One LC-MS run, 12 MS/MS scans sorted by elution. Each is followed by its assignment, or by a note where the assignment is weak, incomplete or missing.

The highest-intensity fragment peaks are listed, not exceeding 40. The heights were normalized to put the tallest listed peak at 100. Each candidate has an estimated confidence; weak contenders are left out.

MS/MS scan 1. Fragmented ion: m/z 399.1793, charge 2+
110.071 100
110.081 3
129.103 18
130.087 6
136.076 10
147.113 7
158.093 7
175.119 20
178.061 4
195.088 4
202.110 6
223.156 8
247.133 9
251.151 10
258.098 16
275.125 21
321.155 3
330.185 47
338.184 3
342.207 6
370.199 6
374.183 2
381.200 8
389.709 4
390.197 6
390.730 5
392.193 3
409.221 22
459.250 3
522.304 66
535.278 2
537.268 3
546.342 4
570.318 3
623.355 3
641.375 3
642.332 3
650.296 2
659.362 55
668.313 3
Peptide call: no peptide assigned

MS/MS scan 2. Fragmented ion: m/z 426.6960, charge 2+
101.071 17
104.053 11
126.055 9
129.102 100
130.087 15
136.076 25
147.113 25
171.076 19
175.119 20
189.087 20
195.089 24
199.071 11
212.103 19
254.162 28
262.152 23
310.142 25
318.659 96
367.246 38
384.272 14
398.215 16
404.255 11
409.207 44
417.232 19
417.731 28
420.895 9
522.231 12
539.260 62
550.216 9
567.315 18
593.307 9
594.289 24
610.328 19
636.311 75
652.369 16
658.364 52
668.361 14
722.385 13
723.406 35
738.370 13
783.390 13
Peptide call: ESPNYSR
Confidence: 0.80
Peaks accounted for:
101.071 17 n/a
104.053 11 n/a
126.055 9 n/a
129.102 100 n/a
130.087 15 n/a
136.076 25 imm(Y)
147.113 25 n/a
171.076 19 n/a
175.119 20 y(1)
189.087 20 a(2)
195.089 24 n/a
199.071 11 b(2)-H2O
212.103 19 n/a
254.162 28 n/a
262.152 23 y(2)
310.142 25 y(5)-NH3(2+)
318.659 96 y(5)(2+)
367.246 38 n/a
384.272 14 n/a
398.215 16 n/a
404.255 11 n/a
409.207 44 n/a
417.232 19 n/a
417.731 28 n/a
420.895 9 n/a
522.231 12 y(4)-NH3
539.260 62 y(4)
550.216 9 n/a
567.315 18 n/a
593.307 9 n/a
594.289 24 n/a
610.328 19 n/a
636.311 75 y(5)
652.369 16 n/a
658.364 52 n/a
668.361 14 n/a
722.385 13 n/a
723.406 35 n/a
738.370 13 n/a
783.390 13 n/a
Likely interfering peptide: RPLQDTYKEK (3+), giving y(1) 147.113, b(2) 254.162, b(3) 367.246, y(4) 567.315, b(5) 610.328, y(5) 668.361, y(6) 783.390

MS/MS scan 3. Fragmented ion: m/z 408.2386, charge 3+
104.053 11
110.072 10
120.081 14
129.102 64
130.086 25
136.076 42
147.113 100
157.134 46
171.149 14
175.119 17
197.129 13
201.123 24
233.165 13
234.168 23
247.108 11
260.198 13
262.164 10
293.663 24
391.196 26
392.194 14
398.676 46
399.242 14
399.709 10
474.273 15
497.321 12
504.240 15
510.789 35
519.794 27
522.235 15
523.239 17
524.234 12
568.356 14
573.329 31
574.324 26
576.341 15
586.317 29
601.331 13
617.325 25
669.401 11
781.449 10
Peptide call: AIEKTKEYLK
Confidence: 0.80
Peaks accounted for:
104.053 11 n/a
110.072 10 n/a
120.081 14 n/a
129.102 64 y(1)-H2O
130.086 25 y(1)-NH3
136.076 42 imm(Y)
147.113 100 y(1)
157.134 46 a(2)
171.149 14 n/a
175.119 17 n/a
197.129 13 n/a
201.123 24 n/a
233.165 13 n/a
234.168 23 n/a
247.108 11 n/a
260.198 13 y(2)
262.164 10 n/a
293.663 24 n/a
391.196 26 n/a
392.194 14 n/a
398.676 46 n/a
399.242 14 n/a
399.709 10 n/a
474.273 15 n/a
497.321 12 n/a
504.240 15 n/a
510.789 35 y(8)-H2O(2+)
519.794 27 y(8)(2+)
522.235 15 n/a
523.239 17 n/a
524.234 12 n/a
568.356 14 n/a
573.329 31 n/a
574.324 26 n/a
576.341 15 y(9)(2+)
586.317 29 n/a
601.331 13 n/a
617.325 25 n/a
669.401 11 n/a
781.449 10 y(6)

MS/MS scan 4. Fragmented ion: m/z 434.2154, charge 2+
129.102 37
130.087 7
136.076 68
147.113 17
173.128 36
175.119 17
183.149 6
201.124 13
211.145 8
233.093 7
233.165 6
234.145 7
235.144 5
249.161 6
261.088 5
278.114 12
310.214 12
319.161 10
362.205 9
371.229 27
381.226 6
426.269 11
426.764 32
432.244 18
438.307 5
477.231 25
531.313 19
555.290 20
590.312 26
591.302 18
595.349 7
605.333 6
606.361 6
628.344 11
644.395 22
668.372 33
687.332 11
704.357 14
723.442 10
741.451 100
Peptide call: no peptide assigned

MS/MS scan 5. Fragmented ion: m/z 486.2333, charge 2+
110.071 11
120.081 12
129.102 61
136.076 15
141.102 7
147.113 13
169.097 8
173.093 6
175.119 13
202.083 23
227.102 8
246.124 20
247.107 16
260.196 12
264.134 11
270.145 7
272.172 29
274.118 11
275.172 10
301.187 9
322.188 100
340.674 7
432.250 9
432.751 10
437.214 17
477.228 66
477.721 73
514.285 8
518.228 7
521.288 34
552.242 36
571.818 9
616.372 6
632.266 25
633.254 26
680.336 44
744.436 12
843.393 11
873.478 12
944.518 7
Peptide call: not identified

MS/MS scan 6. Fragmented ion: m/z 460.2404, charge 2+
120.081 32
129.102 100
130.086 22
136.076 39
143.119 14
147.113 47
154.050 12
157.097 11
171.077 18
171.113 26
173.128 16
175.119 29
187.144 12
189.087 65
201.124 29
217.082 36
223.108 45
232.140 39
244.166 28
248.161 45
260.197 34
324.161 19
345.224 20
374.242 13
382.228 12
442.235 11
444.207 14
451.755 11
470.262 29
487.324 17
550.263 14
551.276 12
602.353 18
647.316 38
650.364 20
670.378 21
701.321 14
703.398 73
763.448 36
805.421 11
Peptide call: SETDLNLK
Confidence: 0.98
Mass error: +0.5 ppm
Share of listed intensity explained: 42%
Bonds covered: 6 of 7
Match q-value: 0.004
Residues the ladder does not order: S1-E2
Peaks accounted for:
120.081 32 n/a
129.102 100 y(1)-H2O
130.086 22 y(1)-NH3
136.076 39 n/a
143.119 14 n/a
147.113 47 y(1)
154.050 12 n/a
157.097 11 n/a
171.077 18 n/a
171.113 26 n/a
173.128 16 n/a
175.119 29 n/a
187.144 12 n/a
189.087 65 a(2)
201.124 29 n/a
217.082 36 b(2)
223.108 45 n/a
232.140 39 n/a
244.166 28 y(4)(2+)
248.161 45 n/a
260.197 34 y(2)
324.161 19 n/a
345.224 20 n/a
374.242 13 y(3)
382.228 12 n/a
442.235 11 n/a
444.207 14 int. TDLN
451.755 11 n/a
470.262 29 n/a
487.324 17 y(4)
550.263 14 n/a
551.276 12 n/a
602.353 18 y(5)
647.316 38 n/a
650.364 20 n/a
670.378 21 n/a
701.321 14 n/a
703.398 73 y(6)
763.448 36 n/a
805.421 11 n/a

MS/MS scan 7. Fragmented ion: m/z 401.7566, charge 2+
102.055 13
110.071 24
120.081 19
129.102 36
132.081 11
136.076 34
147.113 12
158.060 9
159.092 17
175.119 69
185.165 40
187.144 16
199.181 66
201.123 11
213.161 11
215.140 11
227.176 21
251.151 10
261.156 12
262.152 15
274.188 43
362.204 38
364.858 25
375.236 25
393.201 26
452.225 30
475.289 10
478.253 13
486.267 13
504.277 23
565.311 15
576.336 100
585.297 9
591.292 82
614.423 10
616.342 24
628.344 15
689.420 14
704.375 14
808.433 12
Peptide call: LITITGGK
Confidence: 0.98
Mass error: +3.3 ppm
Share of listed intensity explained: 31%
Bonds covered: 6 of 7
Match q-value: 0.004
Residues the ladder does not order: none
Peaks accounted for:
102.055 13 n/a
110.071 24 n/a
120.081 19 n/a
129.102 36 y(1)-H2O
132.081 11 n/a
136.076 34 n/a
147.113 12 y(1)
158.060 9 n/a
159.092 17 n/a
175.119 69 n/a
185.165 40 n/a
187.144 16 n/a
199.181 66 a(2)
201.123 11 n/a
213.161 11 n/a
215.140 11 n/a
227.176 21 b(2)
251.151 10 n/a
261.156 12 y(3)
262.152 15 n/a
274.188 43 n/a
362.204 38 y(4)
364.858 25 n/a
375.236 25 n/a
393.201 26 n/a
452.225 30 n/a
475.289 10 y(5)
478.253 13 n/a
486.267 13 n/a
504.277 23 n/a
565.311 15 n/a
576.336 100 y(6)
585.297 9 n/a
591.292 82 n/a
614.423 10 n/a
616.342 24 n/a
628.344 15 n/a
689.420 14 y(7)
704.375 14 n/a
808.433 12 n/a

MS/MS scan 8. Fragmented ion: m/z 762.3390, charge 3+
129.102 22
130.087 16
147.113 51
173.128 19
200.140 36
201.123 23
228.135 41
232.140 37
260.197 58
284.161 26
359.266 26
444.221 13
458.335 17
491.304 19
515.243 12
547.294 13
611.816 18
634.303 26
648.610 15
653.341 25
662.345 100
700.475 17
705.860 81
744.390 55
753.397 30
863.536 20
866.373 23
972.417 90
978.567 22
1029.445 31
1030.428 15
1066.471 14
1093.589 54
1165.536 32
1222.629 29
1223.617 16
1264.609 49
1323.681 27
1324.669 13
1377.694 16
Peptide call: unidentified

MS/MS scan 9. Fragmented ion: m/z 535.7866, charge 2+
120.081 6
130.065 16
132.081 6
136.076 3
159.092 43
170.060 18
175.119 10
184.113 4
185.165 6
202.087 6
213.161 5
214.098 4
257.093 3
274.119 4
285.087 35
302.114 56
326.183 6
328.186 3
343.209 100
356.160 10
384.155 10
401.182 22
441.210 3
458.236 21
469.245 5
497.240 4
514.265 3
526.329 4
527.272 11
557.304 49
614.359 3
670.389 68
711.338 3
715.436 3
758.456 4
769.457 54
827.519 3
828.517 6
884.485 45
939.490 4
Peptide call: none found

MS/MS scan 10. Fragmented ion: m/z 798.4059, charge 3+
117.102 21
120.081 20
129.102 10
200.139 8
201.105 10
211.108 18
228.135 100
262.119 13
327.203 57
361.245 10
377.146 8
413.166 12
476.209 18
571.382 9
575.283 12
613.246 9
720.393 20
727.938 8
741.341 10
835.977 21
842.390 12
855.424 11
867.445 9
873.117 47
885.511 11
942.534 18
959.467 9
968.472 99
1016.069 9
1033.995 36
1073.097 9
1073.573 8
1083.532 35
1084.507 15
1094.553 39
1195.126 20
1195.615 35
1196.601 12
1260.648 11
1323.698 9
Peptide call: no peptide assigned

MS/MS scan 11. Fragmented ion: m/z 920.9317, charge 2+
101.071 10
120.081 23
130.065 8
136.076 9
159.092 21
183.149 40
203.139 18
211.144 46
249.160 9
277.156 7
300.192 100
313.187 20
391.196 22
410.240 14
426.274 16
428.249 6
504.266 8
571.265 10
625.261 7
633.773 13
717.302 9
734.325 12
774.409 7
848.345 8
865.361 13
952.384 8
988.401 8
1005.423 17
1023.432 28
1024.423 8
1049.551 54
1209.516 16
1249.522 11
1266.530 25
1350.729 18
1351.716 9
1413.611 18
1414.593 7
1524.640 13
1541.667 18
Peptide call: unidentified

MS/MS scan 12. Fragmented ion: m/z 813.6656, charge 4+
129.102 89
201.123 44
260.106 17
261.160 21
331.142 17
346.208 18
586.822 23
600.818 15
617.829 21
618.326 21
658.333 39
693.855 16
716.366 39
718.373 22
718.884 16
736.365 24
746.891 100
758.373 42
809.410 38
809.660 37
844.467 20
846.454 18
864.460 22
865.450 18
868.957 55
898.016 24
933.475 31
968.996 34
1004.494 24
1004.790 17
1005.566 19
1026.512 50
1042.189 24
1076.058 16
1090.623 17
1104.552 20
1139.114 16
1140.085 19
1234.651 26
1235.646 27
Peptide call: none found

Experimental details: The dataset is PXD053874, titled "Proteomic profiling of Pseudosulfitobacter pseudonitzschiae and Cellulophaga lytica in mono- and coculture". Species in the dataset: Cellulophaga lytica and Pseudosulfitobacter pseudonitzschiae. The sample: material: cells from agar colonies; medium: RMAR agar (1.2% agar). Proteolytic enzyme: trypsin. Peptides were fragmented with HCD and the spectra were recorded on Orbitrap Exploris 480.